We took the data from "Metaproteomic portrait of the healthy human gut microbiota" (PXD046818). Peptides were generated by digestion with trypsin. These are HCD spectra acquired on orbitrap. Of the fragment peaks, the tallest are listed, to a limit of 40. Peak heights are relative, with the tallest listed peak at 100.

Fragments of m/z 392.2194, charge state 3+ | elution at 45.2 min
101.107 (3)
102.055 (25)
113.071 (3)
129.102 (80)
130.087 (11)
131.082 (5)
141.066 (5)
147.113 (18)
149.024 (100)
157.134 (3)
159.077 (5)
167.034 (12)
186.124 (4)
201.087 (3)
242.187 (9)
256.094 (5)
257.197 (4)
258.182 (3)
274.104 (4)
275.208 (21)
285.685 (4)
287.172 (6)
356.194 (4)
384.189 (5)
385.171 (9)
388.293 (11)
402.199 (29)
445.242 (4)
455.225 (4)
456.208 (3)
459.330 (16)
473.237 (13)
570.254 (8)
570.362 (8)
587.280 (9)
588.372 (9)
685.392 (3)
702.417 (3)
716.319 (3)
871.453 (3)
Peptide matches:
1. KGTDANEALKK - 0.99
Modifications: none; Precursor error: +0.9 ppm; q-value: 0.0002; Precursor neutral mass: 1173.636 Da; Residues the ladder does not order: K1-G2
Marked peaks: y1 147.113; y2 275.208; y3 388.293; y4 459.330; y5 588.372; y6 702.417; b2 186.124; b3 287.172; b4 402.199; b5 473.237; b6 587.280; b7 716.319; y1-H2O 129.102; y1-NH3 130.087; y2-H2O 257.197; y2-NH3 258.182; y5-H2O 570.362; y5-H2O 2+ 285.685; y6-NH3 685.392; y8-NH3 871.453; b4-H2O 384.189; b4-NH3 385.171; b5-H2O 455.225; b5-NH3 456.208; b6-NH3 570.254; a1 101.107; a5 445.242; internal-GT-CO 131.082; internal-GT-H2O 141.066; internal-GT 159.077; internal-EA 201.087; internal-LK 242.187; internal-GTD-H2O 256.094; internal-GTD 274.104; imm. E 102.055